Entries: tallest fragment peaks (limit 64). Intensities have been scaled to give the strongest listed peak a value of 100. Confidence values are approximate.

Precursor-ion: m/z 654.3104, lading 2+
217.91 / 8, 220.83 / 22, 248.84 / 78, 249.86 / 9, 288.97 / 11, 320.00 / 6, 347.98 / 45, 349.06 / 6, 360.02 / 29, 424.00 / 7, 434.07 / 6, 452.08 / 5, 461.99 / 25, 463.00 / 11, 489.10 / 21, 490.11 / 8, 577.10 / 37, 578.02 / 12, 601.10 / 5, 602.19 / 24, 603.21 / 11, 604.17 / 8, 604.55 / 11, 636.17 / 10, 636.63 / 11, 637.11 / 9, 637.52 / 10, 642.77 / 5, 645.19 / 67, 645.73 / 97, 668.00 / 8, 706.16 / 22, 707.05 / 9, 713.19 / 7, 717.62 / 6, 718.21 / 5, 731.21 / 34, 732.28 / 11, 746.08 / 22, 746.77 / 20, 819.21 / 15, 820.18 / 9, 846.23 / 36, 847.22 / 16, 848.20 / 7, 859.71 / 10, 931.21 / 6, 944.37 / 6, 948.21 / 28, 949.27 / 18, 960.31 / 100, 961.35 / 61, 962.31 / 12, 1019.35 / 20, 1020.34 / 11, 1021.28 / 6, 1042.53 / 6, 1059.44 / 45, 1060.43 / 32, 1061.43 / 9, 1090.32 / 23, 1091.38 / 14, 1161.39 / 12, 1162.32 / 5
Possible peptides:
#1 (-17.03)-QHVNDELEAAAK, 90%
Modifications: cyclisation to pyroglutamate on the N-terminus
Theoretical neutral mass: 1306.6153 Da
Mass error: -7.0 ppm
Bond coverage: 10 of 11
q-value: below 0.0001
Residues whose order the peaks leave open: Q1-H2
Peak labels: 217.91 y2 | 248.84 b2 | 288.97 y3 | 320.00 a3 | 347.98 b3 | 360.02 y4 | 434.07 a4 | 461.99 b4 | 489.10 y5 | 490.11 y5 iso1 | 577.10 b5 | 578.02 b5 iso1 | 602.19 y6 | 603.21 y6 iso1 | 645.19 p-H2O(2+) | 706.16 b6 | 707.05 b6 iso1 | 713.19 y7-H2O | 731.21 y7 | 732.28 y7 iso1 | 819.21 b7 | 820.18 b7 iso1 | 846.23 y8 | 847.22 y8 iso1 | 931.21 b8-NH3 | 948.21 b8 | 949.27 b8 iso1 | 960.31 y9 | 961.35 y9 iso1 | 1019.35 b9 | 1020.34 b9 iso1 | 1059.44 y10 | 1060.43 y10 iso1 | 1090.32 b10 | 1091.38 b10 iso1 | 1161.39 b11 | 1162.32 b11 iso1

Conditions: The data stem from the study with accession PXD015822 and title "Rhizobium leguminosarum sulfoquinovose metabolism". The sample is from Rhizobium cf. leguminosarum. Experimental condition: material: whole cell lysate; treatment: sulfoquinovose. Proteolytic enzyme: trypsin. The instrument was LTQ Orbitrap Elite, and the fragmentation method was CID. Fragments were measured at unit resolution, so match them within 0.5 m/z.